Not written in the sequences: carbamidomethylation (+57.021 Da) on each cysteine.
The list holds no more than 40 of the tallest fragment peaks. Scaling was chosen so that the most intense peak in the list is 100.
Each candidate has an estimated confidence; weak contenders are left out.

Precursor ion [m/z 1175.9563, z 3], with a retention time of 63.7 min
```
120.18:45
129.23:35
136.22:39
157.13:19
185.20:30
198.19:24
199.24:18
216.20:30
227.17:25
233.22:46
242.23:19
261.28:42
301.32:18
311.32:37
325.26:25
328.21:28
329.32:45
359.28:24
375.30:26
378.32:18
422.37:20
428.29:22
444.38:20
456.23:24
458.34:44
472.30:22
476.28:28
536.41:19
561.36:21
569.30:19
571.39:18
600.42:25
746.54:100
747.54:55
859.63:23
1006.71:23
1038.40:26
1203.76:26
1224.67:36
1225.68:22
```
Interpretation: FLNTLYTMGPSPEPNM(ox)TILWSEKLPLNFKK (75%); alternatively FLNTLYTM(ox)GPSPEPNMTILWSEKLPLNFKK (15%)
Protein match: Formate acetyltransferase 1 (pflB, P09373)
Species: Escherichia coli
Measured neutral mass: 3524.847 Da
Assignments, assuming the first: y3 = 422.37 | y4 = 536.41 | y5(2+) = 325.26 | y6 = 746.54 | y7 = 859.63 | y10 = 1203.76 | y17(2+) = 1038.40 | b2 = 261.28 | b3 = 375.30 | b4 = 476.28 | y1-H2O = 129.23 | b4-H2O = 458.34 | b5-H2O = 571.39 | a2 = 233.22 | a5 = 561.36 | imm(F) = 120.18 | imm(Y) = 136.22 | y6+i = 747.54

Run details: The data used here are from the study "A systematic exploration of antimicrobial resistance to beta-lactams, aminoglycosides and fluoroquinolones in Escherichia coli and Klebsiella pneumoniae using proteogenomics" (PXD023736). Sample: Escherichia coli. Sample conditions: material: cell pellet; medium: Mueller-Hinton II broth; time: overnight culture. Proteolytic enzyme: trypsin. The fragmentation method was HCD, and the measurements were made on Orbitrap Fusion Lumos. Fragment m/z values are accurate only to about 0.5.